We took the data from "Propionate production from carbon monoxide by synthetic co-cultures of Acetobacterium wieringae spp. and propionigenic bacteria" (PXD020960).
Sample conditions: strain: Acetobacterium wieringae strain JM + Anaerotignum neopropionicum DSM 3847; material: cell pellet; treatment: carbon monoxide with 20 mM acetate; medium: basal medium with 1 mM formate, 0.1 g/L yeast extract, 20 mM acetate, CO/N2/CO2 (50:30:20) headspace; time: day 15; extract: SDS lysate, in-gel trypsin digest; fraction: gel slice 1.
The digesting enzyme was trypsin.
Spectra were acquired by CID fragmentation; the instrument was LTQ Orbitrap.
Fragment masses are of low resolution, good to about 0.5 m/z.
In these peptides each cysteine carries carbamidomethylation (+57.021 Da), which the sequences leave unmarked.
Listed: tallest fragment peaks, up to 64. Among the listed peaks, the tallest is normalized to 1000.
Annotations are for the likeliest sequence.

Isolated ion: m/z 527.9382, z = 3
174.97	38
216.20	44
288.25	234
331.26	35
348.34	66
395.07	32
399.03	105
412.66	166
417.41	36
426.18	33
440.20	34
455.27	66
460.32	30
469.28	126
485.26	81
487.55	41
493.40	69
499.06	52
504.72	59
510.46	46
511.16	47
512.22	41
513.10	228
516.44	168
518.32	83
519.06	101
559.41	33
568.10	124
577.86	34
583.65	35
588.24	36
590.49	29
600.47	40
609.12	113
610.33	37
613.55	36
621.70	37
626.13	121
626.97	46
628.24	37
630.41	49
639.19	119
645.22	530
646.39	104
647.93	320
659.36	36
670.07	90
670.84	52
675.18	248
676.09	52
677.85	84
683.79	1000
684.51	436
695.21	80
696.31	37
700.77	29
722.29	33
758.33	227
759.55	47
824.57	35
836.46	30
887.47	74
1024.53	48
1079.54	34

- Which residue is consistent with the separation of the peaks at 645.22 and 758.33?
  Taking the difference yields 113.11, in agreement with leucine or isoleucine (L/I), residue mass 113.08.

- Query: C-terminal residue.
  It is arginine (R).

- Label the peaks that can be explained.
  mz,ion
174.97,y1
216.20,b2
288.25,y2
331.26,b3
348.34,b6++
399.03,y3-H2O
412.66,b7++
469.28,b8++
513.10,y8++ or y4-H2O
626.13,y10++
628.24,y5-NH3
639.19,b11-NH3++ or b11-H2O++
645.22,y5
646.39,y5 isotope
647.93,b11++
683.79,y11++
695.21,b6
696.31,b6 isotope
758.33,y6
887.47,y7
1024.53,y8

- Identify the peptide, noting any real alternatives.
  SKDVQHEINNEIR 0.99

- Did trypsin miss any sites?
  The missed-cleavage count is 1, with no cut after K2.

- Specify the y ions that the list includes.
  y1, y2, y5, y6, y7, y8, y10 and y11.

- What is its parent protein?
  Translation initiation factor IF-3 (infC, A0A5D0WIA2, Acetobacterium wieringae), residues 4 to 16.